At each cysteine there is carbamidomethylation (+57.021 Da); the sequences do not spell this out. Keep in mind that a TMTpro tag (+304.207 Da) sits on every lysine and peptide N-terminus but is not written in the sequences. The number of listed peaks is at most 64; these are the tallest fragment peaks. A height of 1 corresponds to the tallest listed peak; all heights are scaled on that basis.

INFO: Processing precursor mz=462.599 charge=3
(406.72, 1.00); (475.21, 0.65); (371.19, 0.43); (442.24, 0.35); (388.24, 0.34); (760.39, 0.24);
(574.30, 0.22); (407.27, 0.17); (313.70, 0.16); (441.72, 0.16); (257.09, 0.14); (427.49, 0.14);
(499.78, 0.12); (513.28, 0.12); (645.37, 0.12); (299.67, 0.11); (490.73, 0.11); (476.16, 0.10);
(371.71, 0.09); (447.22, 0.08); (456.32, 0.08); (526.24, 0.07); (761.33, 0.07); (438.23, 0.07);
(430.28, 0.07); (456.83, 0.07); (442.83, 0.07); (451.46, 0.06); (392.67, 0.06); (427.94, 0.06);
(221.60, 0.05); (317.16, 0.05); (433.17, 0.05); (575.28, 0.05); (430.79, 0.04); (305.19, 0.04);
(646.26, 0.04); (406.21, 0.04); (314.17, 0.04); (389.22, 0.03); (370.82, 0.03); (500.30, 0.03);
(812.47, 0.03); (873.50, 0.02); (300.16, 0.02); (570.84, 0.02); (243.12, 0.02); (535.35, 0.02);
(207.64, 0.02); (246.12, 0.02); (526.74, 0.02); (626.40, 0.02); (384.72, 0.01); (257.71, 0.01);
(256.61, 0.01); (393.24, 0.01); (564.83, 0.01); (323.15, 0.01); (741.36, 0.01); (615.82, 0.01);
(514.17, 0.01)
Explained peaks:
y3: 317.16
y4: 388.24
y5: 475.21
y6: 574.30
y7: 645.37
y8: 760.39
y9: 873.50
b1: 442.24
b1^2: 221.60
b2: 513.28
b2^2: 257.09
b3: 626.40
b3^2: 313.70
b4: 741.36
b5: 812.47
b5^2: 406.72
b6^2: 456.32
b7^2: 499.78
b8^2: 535.35
b9^2: 570.84
y3-NH3: 300.16
b6-H2O^2: 447.22
b7-H2O^2: 490.73
b4^2 or y4-NH3: 371.19
y4 M+1: 389.22
y5 M+1: 476.16
b2 M+1: 514.17
y6 M+1: 575.28
y7 M+1: 646.26
y8 M+1: 761.33
Candidate: HALDAVSAAAR
Match probability: 0.99
Chemical formula: C53[13C]7H101N17[15N]2O18
Backbone bonds with an ion: 9 of 10
Species: Streptomyces formicae
Precursor neutral mass: 1384.775 Da
Order not shown by the fragments: A10-R11

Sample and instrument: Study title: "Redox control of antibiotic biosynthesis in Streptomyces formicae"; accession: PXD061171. The sample originates from Streptomyces formicae. The sample: material: whole-cell biomass; medium: SFM agar; time: 5 days growth. Proteolysis: trypsin. Mass spectrometer: Orbitrap Eclipse. Fragmentation method: CID. MS2 resolution: low (0.5 m/z tolerance).